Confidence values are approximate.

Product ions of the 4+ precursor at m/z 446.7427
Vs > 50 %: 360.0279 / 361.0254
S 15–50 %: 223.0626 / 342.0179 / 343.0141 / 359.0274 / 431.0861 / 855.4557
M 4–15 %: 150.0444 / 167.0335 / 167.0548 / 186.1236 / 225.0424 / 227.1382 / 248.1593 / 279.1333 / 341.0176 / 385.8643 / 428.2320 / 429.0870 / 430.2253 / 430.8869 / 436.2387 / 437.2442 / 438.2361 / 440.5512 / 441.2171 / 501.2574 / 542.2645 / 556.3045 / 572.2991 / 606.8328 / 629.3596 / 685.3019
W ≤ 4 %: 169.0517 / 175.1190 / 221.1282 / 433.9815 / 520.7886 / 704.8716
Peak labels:
m/z 248.16: y2
m/z 629.36: y6
m/z 855.46: y8
m/z 428.23: y8^2+
m/z 520.79: y10^2+
m/z 556.30: y11^2+
m/z 606.83: y12^2+
m/z 430.23: b4
m/z 501.26: b5
m/z 572.30: b6
m/z 385.86: b12^3+
m/z 704.87: y15-17^2+
ID: KTEAAATAGKPEPNAVTK - 90%
Elemental formula: C76H130N22O27
Mass error: -3.3 ppm
Share of listed intensity explained: 15%

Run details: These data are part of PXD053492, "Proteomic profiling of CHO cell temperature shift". Taxon: Cricetulus griseus. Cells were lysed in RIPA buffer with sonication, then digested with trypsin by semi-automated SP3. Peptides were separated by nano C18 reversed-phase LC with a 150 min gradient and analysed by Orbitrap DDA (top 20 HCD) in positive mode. The sample: strain: CHO-K1 (monoclonal antibody producing); material: cells; medium: SFM-II; treatment: temperature shift to 31 °C. Proteins were proteolysed with trypsin. Fragment spectra were generated by HCD and measured on Orbitrap Eclipse.